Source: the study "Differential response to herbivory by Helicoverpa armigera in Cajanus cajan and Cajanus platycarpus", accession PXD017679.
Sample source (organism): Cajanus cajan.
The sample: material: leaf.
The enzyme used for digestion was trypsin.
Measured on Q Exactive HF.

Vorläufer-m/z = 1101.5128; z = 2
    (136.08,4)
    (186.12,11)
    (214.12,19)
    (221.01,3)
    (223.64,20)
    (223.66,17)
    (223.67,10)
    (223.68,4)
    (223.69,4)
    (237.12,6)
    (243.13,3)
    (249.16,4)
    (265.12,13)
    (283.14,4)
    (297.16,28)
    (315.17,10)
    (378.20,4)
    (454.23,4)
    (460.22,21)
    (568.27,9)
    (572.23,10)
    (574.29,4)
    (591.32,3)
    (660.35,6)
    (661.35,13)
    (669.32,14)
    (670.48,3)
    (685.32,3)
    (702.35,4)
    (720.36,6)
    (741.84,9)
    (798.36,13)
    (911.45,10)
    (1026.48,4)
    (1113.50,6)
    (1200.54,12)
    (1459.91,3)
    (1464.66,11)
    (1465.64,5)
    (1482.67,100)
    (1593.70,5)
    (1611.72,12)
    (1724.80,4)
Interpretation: NVTYLEPGQSSDIETNYGSK, 99%
Formula: C94H144N24O37
Theoretical neutral mass: 2201.0124 Da
Precursor mass error: -0.6 ppm
Backbone bonds with an ion: 13 of 19
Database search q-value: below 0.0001
Species: Cajanus cajan
Measured neutral mass: 2201.011 Da
Order not fixed by the main ion series: N1-V2, P7-Q9, Y17-K20
Annotated peaks: imm Y (136.08) | a2 (186.12) | b2 (214.12) | int. TY-CO (237.12) | int. LE (243.13) | int. TY (265.12) | int. PGQ (283.14) | b3-H2O (297.16) | b3 (315.17) | int. TYL (378.20) | y4 (454.23) | b4-H2O (460.22) | y5 (568.27) | int. PGQSSD (572.23) | b5-NH3 (574.29) | b5 (591.32) | y6 (669.32) | b6-H2O (702.35) | b6 (720.36) | y14++ (741.84) | y7 (798.36) | y8 (911.45) | y9 (1026.48) | y10 (1113.50) | y11 (1200.54) | y14-H2O (1464.66) | y14-NH3 (1465.64) | y14 (1482.67) | y15-H2O (1593.70) | y15 (1611.72) | y16 (1724.80)